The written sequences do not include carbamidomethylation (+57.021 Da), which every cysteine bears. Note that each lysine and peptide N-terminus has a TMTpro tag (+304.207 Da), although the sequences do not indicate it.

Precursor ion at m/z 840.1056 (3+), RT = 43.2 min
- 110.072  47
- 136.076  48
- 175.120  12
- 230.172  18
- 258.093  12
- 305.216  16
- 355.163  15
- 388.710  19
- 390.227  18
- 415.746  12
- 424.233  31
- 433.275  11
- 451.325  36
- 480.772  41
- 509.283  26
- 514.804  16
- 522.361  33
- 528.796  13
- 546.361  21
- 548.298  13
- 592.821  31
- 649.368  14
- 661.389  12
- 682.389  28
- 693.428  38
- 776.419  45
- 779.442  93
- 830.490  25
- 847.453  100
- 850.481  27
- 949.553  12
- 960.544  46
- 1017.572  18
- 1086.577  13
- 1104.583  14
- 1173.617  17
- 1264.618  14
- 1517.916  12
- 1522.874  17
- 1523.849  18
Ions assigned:
136.076  imm Y
258.093  int. PC
305.216  cleaved tag
390.227  y4++
451.325  y1+
522.361  y2+
548.298  b2+
661.389  b3+
682.389  y3+
776.419  b4+
779.442  y4+
847.453  b5+
850.481  y5+
949.553  y6+
960.544  b6+
1017.572  b7+
1086.577  b8-H2O+
1104.583  b8+
1264.618  b9+
Candidate: ENLDALGSCYAAVAPCAK, probability 99%
Molecular formula: C96[13C]14H178N24[15N]4O34S2
Theoretical neutral mass: 2517.2853 Da
Precursor mass error: +3.8 ppm
Intensity explained: 57%
Cleavages seen: 14 of 17
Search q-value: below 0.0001
Precursor neutral mass: 2517.295 Da
Stretches of unproven order: E1-N2, Y10-A12

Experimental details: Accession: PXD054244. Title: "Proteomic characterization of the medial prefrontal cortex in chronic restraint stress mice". Material from Mus musculus was analysed. The sample: material: medial prefrontal cortex. Cleavage enzyme: trypsin. The spectra were recorded on Orbitrap Fusion Lumos.